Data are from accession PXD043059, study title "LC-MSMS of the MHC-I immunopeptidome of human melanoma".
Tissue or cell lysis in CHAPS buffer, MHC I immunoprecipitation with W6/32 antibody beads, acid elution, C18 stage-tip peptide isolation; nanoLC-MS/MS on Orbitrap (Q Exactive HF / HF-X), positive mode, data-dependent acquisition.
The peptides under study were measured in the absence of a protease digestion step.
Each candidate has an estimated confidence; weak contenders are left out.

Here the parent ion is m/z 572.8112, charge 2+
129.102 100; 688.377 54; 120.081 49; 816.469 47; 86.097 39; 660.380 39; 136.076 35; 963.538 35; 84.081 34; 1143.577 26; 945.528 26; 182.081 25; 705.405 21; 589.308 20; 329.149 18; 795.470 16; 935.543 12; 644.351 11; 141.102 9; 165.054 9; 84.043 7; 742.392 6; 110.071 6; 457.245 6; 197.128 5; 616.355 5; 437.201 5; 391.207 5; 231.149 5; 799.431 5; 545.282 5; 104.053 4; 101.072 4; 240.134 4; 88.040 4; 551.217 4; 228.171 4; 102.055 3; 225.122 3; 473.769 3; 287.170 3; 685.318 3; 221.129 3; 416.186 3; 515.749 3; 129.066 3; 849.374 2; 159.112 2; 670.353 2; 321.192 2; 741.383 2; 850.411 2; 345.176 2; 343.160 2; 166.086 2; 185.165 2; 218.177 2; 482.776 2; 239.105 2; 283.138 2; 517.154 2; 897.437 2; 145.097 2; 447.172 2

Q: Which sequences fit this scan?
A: RAYPTVKFY - 99%

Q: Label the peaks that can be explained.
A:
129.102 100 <none>; 688.377 54 <b_6>; 120.081 49 <imm. F>; 816.469 47 <b_7>; 86.097 39 <none>; 660.380 39 <a_6>; 136.076 35 <imm. Y>; 963.538 35 <b_8>; 84.081 34 <imm. K-NH3>; 1143.577 26 <none>; 945.528 26 <b_8-H2O>; 182.081 25 <y_1>; 705.405 21 <none>; 589.308 20 <b_5>; 329.149 18 <y_2>; 795.470 16 <none>; 935.543 12 <a_8>; 644.351 11 <none>; 141.102 9 <none>; 165.054 9 <none>; 84.043 7 <none>; 742.392 6 <none>; 110.071 6 <none>; 457.245 6 <y_3>; 197.128 5 <none>; 616.355 5 <none>; 437.201 5 <none>; 391.207 5 <b_3>; 231.149 5 <none>; 799.431 5 <none>; 545.282 5 <none>; 104.053 4 <none>; 101.072 4 <none>; 240.134 4 <none>; 88.040 4 <none>; 551.217 4 <none>; 228.171 4 <int(VK)>; 102.055 3 <none>; 225.122 3 <none>; 473.769 3 <none>; 287.170 3 <none>; 685.318 3 <none>; 221.129 3 <none>; 416.186 3 <none>; 515.749 3 <none>; 129.066 3 <none>; 849.374 2 <none>; 159.112 2 <none>; 670.353 2 <none>; 321.192 2 <none>; 741.383 2 <none>; 850.411 2 <none>; 345.176 2 <none>; 343.160 2 <none>; 166.086 2 <none>; 185.165 2 <none>; 218.177 2 <none>; 482.776 2 <none>; 239.105 2 <none>; 283.138 2 <none>; 517.154 2 <none>; 897.437 2 <none>; 145.097 2 <none>; 447.172 2 <none>

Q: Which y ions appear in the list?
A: y1, y2 and y3.

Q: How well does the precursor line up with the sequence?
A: Computed m/z 572.8111, giving +0.1 ppm error.

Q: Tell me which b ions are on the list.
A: b3, b5, b6, b7 and b8.